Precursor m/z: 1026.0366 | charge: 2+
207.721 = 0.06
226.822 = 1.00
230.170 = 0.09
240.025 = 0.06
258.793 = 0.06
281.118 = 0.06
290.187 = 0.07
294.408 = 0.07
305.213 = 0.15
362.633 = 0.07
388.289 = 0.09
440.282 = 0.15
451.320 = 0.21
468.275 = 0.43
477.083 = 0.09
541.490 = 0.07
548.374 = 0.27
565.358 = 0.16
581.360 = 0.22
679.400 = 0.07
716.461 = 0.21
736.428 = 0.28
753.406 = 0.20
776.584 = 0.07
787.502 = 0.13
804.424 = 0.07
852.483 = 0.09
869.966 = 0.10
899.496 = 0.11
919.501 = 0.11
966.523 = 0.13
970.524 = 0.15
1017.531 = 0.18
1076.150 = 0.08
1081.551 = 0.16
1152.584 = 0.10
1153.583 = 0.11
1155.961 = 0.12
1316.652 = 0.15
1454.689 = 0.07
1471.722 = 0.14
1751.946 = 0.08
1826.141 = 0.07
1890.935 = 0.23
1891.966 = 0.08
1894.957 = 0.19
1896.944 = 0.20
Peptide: [TMTpro]-YLGDVNDAYGNNK[TMTpro]
Estimated confidence: 0.99
Also possible: none in contention
PTMs: a TMTpro tag on the N-terminus and a TMTpro tag on K13 | Elemental formula: C78[13C]14H141N19[15N]4O29 | Share of listed intensity explained: 41% | Bond coverage: 11 of 12 | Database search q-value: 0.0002 | Source protein: YceI protein (yceI, Q6MP59) | Taxon: Bdellovibrio bacteriovorus | Measured neutral mass: 2050.059 Da
Ion assignments: 305.213 = intact tag | 440.282 = a1 | 451.320 = y1 | 468.275 = b1 | 565.358 = y2 | 581.360 = b2 | 679.400 = y3 | 736.428 = y4 | 753.406 = b4 | 852.483 = b5 | 899.496 = y5 | 966.523 = b6 | 970.524 = y6 | 1017.531 = precursor-NH3++ | 1081.551 = b7 | 1152.584 = b8 | 1153.583 = b8 isotope

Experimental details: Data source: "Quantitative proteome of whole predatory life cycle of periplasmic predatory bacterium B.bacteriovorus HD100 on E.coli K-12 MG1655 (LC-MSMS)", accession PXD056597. Sample origin: Bdellovibrio bacteriovorus HD100. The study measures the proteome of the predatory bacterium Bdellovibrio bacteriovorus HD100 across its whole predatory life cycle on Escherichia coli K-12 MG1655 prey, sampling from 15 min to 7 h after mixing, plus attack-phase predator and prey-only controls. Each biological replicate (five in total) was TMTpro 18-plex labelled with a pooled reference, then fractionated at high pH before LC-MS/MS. Conditions of this sample: strain: HD100 and K-12 MG1655; material: cell pellet; genotype: wild type; medium: Ca/HEPES buffer. Digestion: trypsin. MS used: Orbitrap Fusion Lumos.